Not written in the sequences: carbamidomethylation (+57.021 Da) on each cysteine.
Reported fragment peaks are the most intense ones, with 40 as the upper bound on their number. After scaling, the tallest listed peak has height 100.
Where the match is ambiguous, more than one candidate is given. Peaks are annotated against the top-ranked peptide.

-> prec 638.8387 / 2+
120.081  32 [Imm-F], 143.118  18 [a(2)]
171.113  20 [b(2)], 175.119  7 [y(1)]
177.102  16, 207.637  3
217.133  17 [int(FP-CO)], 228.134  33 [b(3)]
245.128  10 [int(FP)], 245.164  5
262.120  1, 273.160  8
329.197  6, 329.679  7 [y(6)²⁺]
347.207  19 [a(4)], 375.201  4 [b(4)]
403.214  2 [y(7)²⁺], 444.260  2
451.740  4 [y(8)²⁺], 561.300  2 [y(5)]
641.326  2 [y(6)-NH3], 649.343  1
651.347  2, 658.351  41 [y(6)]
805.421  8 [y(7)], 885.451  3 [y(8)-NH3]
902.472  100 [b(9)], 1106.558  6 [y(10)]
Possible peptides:
1) GLGFPFPSVAER	almost certain
Formula: C60H89N15O16; Monoisotopic mass: 1275.6612 Da; Precursor error: +1.3 ppm; Matched intensity: 88%; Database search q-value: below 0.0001; Species: Amycolatopsis mediterranei; Order not fixed by the main ion series: G1-L2, S8-V9, A10-E11

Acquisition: The sample was obtained from Amycolatopsis mediterranei S699. Sample conditions: material: cells. Proteins were subjected to digestion with trypsin. Note that the instrument was Q Exactive.